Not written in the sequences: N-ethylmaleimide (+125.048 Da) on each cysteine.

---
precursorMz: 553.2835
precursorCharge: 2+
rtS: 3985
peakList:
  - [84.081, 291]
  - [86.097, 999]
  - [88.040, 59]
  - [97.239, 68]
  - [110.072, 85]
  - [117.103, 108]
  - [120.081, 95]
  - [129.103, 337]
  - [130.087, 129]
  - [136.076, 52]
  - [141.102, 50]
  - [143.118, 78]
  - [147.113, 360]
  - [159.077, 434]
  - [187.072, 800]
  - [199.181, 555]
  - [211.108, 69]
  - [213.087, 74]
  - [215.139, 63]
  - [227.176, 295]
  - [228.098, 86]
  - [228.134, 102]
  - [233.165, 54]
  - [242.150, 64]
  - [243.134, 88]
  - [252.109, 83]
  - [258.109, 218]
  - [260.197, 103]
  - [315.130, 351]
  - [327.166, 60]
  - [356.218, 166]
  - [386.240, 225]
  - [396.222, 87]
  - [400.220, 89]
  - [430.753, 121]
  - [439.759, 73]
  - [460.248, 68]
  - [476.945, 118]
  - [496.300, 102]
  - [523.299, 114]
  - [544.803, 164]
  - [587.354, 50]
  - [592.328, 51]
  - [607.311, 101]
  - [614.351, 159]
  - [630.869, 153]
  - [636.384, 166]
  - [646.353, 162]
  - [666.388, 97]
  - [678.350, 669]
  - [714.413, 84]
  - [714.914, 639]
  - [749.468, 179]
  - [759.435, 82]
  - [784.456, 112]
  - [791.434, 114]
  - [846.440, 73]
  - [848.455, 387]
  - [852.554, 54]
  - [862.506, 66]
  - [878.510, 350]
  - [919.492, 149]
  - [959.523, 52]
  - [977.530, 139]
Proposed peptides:
#1 DAAGIAM[Oxidation]EAIK [very strong]
Mods: oxidation on M7
Calculated monoisotopic mass: 1104.5485 Da
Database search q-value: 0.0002
Order not fixed by the main ion series: D1-A2, M7-A9
Annotated peaks: {"84.081": "Imm-K-NH3", "86.097": "Imm-L/I", "88.040": "a1", "129.103": "y1-H2O", "130.087": "y1-NH3", "147.113": "y1", "159.077": "a2", "187.072": "b2", "242.150": "internal AGI", "258.109": "b3", "260.197": "y2", "315.130": "b4", "396.222": "y7²⁺", "460.248": "y9²⁺", "607.311": "y5", "614.351": "y6-CH4SO", "678.350": "y6", "784.456": "y8-CH4SO", "791.434": "y7", "848.455": "y8", "919.492": "y9"}
Likely also present: LLEIIHPAAK/2 at m/z 552.84, with b2 227.176, b3 356.218, y4 386.240, y5 523.299, y6 636.384, y7 749.468, y8 878.510

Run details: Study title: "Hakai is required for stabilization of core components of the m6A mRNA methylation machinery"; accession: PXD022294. The material is from Drosophila melanogaster. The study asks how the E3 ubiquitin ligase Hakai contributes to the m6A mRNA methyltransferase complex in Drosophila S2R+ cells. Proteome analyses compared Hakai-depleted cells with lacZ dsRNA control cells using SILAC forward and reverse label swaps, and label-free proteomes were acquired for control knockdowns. Recorded for this sample: strain: S2R+; material: cells; silac mix: Hakai knockdown (heavy) vs lacZ control knockdown (light), forward. Digest: trypsin. Spectra from Q Exactive Plus, fragmentation method HCD.